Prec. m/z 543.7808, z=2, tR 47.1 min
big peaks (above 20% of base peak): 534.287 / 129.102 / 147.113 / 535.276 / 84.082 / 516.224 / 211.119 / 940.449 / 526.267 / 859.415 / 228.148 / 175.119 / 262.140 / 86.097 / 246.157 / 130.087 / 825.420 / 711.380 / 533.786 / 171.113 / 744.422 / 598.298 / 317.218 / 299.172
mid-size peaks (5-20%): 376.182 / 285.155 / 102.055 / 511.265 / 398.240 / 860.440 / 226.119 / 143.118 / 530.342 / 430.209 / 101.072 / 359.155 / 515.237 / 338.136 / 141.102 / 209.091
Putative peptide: ARPGESLNDK (99%)
Modifications: none
Chemical formula: C44H75N15O17
Calculated mass: 1085.5465 Da
Matched intensity: 52%
Bond coverage: 6 of 9
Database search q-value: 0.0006
Order taken from the database: A1-R2, P3-E5
Annotation: 84.082 is imm(K-NH3), 86.097 is imm(L/I), 102.055 is imm(E), 129.102 is y1-H2O+, 130.087 is y1-NH3+, 147.113 is y1+, 211.119 is b2-NH3+, 228.148 is b2+, 262.140 is y2+, 359.155 is y3-NH3+, 376.182 is y3+, 430.209 is y8++, 511.265 is b5+, 598.298 is b6+, 711.380 is b7+, 825.420 is b8+, 859.415 is y8+, 940.449 is b9+

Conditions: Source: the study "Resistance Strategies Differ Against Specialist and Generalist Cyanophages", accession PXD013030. Sample details: organism: Synechococcus; treatment: cyanophage infection. The digest was prepared with trypsin. Fragment spectra were generated by HCD and measured on Q Exactive.